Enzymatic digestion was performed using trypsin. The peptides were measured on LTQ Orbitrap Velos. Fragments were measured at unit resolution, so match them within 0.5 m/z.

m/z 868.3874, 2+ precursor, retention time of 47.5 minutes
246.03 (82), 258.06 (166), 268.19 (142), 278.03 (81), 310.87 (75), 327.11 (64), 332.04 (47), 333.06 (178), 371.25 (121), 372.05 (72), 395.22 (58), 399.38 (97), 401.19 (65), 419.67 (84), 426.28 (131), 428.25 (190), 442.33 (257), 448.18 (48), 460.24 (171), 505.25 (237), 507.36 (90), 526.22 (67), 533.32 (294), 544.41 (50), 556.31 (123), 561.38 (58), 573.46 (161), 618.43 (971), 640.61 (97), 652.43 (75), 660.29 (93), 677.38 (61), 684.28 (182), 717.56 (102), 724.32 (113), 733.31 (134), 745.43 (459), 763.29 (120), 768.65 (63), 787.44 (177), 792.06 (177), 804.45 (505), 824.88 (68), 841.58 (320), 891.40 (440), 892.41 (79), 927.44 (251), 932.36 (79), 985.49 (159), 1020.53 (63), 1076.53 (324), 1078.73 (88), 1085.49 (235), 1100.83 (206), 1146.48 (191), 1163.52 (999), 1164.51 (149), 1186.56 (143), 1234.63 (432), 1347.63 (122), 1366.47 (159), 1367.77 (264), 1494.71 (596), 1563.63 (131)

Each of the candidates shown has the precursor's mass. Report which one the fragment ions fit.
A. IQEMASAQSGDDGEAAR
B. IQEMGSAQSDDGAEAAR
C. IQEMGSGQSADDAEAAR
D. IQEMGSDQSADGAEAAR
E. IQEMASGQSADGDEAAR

IQEMASGQSADGDEAAR, listed as E.

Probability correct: 99%
Fragment matches: b3+ at 371.25, y4-H2O+ at 428.25, y5-NH3+ at 544.41, b5-NH3+ at 556.31, y5+ at 561.38, b5+ at 573.46, y6+ at 618.43, b6+ at 660.29, b7+ at 717.56, y7+ at 733.31, y8-NH3+ at 787.44, y8+ at 804.45, y9+ at 891.40, y9+ isotope at 892.41, b9+ at 932.36, b10-H2O+ at 985.49, y11+ at 1076.53, y12-NH3+ at 1146.48, y12+ at 1163.52, y12+ isotope at 1164.51, y13+ at 1234.63, y14-H2O+ at 1347.63, y15+ at 1494.71